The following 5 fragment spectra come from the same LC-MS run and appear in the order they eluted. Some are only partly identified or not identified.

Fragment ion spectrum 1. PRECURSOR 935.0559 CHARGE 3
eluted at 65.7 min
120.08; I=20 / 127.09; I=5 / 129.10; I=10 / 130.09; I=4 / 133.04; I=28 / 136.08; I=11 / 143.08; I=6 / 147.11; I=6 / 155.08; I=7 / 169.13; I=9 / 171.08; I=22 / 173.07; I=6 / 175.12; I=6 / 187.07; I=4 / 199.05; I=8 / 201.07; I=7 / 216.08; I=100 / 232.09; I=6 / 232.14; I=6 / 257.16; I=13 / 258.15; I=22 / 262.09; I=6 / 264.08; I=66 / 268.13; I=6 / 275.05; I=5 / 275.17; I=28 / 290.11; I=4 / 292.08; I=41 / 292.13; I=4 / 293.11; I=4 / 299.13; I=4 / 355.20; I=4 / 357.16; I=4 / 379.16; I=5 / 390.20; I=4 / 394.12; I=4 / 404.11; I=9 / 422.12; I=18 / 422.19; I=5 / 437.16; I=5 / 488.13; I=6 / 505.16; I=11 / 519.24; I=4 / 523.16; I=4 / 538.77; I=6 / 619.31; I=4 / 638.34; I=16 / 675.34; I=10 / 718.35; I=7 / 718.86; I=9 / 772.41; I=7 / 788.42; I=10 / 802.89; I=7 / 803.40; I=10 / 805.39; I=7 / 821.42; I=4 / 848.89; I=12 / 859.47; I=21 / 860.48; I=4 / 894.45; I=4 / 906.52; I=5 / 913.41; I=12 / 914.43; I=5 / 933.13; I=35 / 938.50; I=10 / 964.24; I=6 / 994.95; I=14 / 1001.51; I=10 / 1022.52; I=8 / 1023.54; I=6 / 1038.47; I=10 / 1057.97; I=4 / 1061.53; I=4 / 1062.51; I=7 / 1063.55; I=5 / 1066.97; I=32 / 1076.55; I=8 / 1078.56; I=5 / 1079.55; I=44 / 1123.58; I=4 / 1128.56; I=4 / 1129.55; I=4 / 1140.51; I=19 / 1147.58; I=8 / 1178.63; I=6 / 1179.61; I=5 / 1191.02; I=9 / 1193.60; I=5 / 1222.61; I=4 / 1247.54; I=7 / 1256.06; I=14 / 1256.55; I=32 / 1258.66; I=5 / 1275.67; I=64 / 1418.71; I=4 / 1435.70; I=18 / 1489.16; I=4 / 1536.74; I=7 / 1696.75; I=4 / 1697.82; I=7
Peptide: C[Carbamidomethyl]M[Oxidation]NTFGSYEC[Carbamidomethyl]TC[Carbamidomethyl]PVGYALREDQK at M+1 (prob. 0.99)
From protein: Fibrillin-2 (Fbn2, Q61555)
Organism: Mus musculus
Fragment assignments:
Imm-F	120.08
y1-H2O	129.10
y1-NH3	130.09
a1	133.04
Imm-Y	136.08
y1	147.11
y2-H2O	257.16
y2-NH3	258.15
int M[Oxidation]N	262.09
y2	275.17
int FGS	292.13
int YE	293.11
int C[Carbamidomethyl]PV	357.16
y3	390.20
a3	394.12
b3-H2O	404.11
b3	422.12
int GSYE	437.16
b4-H2O	505.16
y4	519.24
b4	523.16
y11 2+	638.34
y5	675.34
y12 2+	718.35
y12 2+ 13C	718.86
y6	788.42
y14 2+	848.89
y7	859.47
y15 2+	913.41
y16 2+	994.95
y8	1022.52
y17 2+	1038.47
y18-H2O 2+	1057.97
y9-H2O	1061.53
y9-NH3	1062.51
y18 2+	1066.97
y9	1079.55
y19 2+	1140.51
y10	1178.63
y20 2+	1191.02
y11	1275.67
y12	1435.70
y13	1536.74

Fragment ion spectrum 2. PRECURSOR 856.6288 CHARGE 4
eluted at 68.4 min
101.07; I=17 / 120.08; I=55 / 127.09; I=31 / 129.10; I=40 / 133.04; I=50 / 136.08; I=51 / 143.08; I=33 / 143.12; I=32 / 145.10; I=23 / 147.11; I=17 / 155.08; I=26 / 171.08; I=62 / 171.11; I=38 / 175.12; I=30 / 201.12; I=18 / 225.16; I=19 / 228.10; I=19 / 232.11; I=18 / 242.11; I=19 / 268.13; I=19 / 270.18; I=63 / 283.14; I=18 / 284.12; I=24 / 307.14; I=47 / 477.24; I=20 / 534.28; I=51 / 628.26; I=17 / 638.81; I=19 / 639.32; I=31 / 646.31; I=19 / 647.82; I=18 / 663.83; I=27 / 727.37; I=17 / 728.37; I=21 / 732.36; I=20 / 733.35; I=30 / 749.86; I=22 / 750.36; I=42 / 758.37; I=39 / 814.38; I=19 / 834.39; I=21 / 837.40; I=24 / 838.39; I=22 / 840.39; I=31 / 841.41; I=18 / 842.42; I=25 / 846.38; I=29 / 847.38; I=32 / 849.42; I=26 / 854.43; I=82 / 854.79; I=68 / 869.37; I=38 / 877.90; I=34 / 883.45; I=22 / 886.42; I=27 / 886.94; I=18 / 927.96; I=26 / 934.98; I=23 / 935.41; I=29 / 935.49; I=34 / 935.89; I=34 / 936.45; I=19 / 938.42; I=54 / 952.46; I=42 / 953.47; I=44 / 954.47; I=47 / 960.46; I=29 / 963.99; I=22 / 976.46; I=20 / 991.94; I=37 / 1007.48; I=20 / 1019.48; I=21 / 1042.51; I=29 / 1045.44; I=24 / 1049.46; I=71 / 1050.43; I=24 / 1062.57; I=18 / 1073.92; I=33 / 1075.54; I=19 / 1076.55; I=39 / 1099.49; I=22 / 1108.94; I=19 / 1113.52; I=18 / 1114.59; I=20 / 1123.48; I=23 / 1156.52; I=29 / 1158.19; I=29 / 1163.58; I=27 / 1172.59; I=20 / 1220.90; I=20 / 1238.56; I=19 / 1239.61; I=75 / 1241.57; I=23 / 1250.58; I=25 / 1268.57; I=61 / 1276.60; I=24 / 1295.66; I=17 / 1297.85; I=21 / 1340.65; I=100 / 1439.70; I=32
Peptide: VGYTTDISGTAC[Carbamidomethyl]VDLDEC[Carbamidomethyl]SQSPKPC[Carbamidomethyl]NFIC[Carbamidomethyl]K at M+1 (prob. 0.90)
From protein: Fibrillin-2 (Fbn2, Q61555)
Organism: Mus musculus
Fragment assignments:
Imm-Q	101.07
Imm-F	120.08
a2	129.10
Imm-C(cam)	133.04
Imm-Y	136.08
y1	147.11
y2	307.14
b7-H2O	732.36
y12 2+	733.35
b7	750.36
b8	837.40
y14-NH3 2+	869.37
y14 2+	877.90
y15 2+	935.41
y7	938.42
y16 2+	991.94
y17 2+	1049.46
y9	1163.58
y10	1250.58

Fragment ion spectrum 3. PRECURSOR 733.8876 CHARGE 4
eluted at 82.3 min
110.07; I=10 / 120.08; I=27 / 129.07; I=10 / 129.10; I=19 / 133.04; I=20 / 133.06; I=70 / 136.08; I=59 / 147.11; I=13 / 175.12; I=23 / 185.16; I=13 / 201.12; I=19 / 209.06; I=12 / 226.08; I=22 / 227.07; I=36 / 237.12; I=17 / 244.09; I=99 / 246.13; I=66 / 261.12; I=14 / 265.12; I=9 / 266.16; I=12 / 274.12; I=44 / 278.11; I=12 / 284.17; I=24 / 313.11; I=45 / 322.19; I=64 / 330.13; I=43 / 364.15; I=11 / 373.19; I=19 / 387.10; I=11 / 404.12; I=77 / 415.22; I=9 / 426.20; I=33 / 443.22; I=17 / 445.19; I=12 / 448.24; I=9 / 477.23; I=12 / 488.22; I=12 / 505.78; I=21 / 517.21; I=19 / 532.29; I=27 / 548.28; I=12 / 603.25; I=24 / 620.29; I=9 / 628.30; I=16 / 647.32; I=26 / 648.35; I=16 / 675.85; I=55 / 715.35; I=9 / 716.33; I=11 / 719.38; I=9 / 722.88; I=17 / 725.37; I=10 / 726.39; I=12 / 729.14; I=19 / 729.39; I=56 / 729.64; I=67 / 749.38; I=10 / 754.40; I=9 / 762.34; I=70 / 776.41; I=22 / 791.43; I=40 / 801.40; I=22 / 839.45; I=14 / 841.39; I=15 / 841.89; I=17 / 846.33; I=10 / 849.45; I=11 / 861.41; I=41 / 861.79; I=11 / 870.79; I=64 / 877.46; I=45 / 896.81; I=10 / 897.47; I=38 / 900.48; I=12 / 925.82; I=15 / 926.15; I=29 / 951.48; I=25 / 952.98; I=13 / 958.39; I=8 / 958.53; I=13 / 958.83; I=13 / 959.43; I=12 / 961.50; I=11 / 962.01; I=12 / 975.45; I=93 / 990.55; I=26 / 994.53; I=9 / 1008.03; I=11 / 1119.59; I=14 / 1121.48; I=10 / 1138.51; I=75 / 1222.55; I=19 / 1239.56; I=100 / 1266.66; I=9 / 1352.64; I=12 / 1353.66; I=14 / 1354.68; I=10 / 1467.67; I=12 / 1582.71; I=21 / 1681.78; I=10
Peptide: RSPTNLANRQPDFISFGLVGGRPEFR at M+1 (prob. 0.90)
From protein: Basement membrane-specific heparan sulfate proteoglycan core protein (Hspg2, Q05793)
Organism: Mus musculus
Fragment assignments:
Imm-F	120.08
y1	175.12
y2	322.19
b9 2+	505.78
y4	548.28
b12 2+	675.85
prec-H2O 4+	729.14
prec-NH3 4+	729.39
prec-NH3 4+ 13C	729.64
b13 2+	749.38
y14 2+	791.43
y7-NH3	801.40
b15 2+	849.45
b24 3+	870.79
y24 3+	896.81
y16 2+	897.47
y8-NH3	900.48
y25 3+	925.82
y25 3+ 13C	926.15
b17 2+	951.48
y17 2+	961.50
b18 2+	1008.03

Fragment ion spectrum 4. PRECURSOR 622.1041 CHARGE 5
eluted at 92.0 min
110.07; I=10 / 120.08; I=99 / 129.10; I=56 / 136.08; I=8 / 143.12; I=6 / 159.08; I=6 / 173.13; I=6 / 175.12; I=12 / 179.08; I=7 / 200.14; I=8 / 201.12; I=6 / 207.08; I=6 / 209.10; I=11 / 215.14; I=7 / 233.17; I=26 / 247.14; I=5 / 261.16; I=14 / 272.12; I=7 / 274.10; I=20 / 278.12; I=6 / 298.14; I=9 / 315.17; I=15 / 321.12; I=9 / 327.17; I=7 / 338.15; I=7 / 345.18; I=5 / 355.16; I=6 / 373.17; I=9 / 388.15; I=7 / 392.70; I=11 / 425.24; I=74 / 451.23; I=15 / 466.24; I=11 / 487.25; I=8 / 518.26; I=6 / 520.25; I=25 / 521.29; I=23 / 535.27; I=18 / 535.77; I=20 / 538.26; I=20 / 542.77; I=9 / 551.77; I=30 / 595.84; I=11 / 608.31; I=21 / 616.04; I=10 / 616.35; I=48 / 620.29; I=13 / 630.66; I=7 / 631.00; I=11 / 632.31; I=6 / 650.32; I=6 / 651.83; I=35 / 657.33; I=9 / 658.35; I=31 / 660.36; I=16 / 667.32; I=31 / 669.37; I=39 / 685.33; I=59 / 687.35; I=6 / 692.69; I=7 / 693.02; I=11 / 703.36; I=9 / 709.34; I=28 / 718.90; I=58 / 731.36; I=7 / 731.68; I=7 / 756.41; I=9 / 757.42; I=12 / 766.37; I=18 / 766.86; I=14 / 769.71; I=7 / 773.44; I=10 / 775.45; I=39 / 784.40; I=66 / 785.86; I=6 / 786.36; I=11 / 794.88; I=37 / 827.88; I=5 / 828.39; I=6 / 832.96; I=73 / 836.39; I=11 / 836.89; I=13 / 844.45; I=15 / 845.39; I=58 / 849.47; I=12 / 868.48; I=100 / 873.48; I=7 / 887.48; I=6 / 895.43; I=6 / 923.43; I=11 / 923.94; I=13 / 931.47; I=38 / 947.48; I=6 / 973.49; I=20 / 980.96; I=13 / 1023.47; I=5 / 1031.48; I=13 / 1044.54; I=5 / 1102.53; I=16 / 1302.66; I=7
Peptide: HAELSFVFLTDGVTGNDSLEESVHSMRK at M+1 (prob. 0.99)
From protein: Collagen alpha-2(VI) chain (Col6a2, Q02788)
Organism: Mus musculus
Fragment assignments:
Imm-H	110.07
Imm-F	120.08
y1-H2O	129.10
int TG	159.08
int LS-CO	173.13
int LS	201.12
b2	209.10
int LT	215.14
int FL-CO	233.17
int FV	247.14
int FL	261.16
int DGV	272.12
int TDG	274.10
int GVTG	315.17
b3	338.15
int TDGV	373.17
int TGND	388.15
b7 2+	392.70
b4	451.23
b8 2+	466.24
y8 2+	487.25
b5-H2O	520.25
y4	521.29
b5	538.26
y9-H2O 2+	542.77
y9 2+	551.77
y10 2+	608.31
b12-H2O 2+	650.32
y11 2+	651.83
y5	658.35
b6-H2O	667.32
b6	685.33
y12 2+	709.34
y6	757.42
y13 2+	766.37
b7	784.40
y14-H2O 2+	785.86
y14-NH3 2+	786.36
y14 2+	794.88
y15-NH3 2+	836.89
y7	844.45
y15 2+	845.39
b8	931.47
y8	973.49
y18 2+	980.96
y19 2+	1031.48
b9	1044.54
y9	1102.53
y11	1302.66

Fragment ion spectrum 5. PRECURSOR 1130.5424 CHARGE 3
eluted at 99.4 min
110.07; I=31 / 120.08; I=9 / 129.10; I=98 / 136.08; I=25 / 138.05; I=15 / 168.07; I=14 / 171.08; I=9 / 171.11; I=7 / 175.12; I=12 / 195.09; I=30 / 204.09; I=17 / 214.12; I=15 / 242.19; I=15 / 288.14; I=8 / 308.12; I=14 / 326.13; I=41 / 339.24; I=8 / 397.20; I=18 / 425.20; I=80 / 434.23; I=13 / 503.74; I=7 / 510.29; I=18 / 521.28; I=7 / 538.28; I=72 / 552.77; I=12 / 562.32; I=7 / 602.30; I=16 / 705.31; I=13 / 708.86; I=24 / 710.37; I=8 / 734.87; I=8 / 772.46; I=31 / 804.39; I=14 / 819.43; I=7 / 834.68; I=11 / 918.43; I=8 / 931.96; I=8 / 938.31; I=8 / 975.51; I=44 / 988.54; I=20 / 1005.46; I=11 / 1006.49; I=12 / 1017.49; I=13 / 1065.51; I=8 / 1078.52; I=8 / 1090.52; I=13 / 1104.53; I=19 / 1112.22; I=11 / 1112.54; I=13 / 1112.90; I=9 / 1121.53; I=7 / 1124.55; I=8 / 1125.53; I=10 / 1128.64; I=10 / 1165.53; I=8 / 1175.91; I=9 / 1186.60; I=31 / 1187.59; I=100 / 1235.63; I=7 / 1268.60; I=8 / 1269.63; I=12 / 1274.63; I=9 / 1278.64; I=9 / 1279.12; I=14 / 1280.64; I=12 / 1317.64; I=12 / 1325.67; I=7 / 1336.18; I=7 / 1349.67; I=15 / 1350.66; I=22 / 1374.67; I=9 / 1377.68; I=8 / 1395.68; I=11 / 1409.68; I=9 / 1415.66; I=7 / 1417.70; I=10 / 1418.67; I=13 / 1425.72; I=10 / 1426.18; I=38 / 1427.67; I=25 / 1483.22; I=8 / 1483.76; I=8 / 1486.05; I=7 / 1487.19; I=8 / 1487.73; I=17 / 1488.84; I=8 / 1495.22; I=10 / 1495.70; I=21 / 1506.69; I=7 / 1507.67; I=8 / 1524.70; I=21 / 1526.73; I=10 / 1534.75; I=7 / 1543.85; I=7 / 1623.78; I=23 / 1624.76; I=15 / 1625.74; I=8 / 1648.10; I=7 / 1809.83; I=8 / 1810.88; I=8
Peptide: HGMVIPSMYNN[Deamidated]LGLFINHYPN[Deamidated]GVVTVNC[Carbamidomethyl]AR (prob. 0.35) or HGMVIPSMYN[Deamidated]NLGLFINHYPN[Deamidated]GVVTVNC[Carbamidomethyl]AR (prob. 0.25) or HGMVIPSMYNNLGLFIN[Deamidated]HYPN[Deamidated]GVVTVNC[Carbamidomethyl]AR (prob. 0.15) or HGMVIPSMYNNLGLFINHYPN[Deamidated]GVVTVNC[Carbamidomethyl]AR at M+1 (prob. 0.10)
From protein: Periostin (Postn, Q62009)
Organism: Mus musculus
Fragment assignments under the best match:
Imm-H	110.07
Imm-F	120.08
Imm-Y	136.08
y1	175.12
b2	195.09
int GMV	288.14
b3-H2O	308.12
b3	326.13
a4	397.20
b4	425.20
a5	510.29
b5	538.28
y9	975.51
y10	1090.52
prec-H2O 3+	1124.55
y11	1187.59
y12	1350.66
b13	1415.66
y26 2+	1483.22

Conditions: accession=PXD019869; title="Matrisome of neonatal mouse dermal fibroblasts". Organism(s): Mus musculus. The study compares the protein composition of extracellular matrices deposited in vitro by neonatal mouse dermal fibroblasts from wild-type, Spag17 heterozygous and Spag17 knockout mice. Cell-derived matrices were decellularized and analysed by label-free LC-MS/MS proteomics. Sample conditions: material: extracellular matrix deposited by neonatal dermal fibroblasts; genotype: wild type; extract: decellularized matrix, urea solubilized, deglycosylated, Lys-C/trypsin digest. Digest: trypsin. Mass spectrometer: LTQ Orbitrap Velos.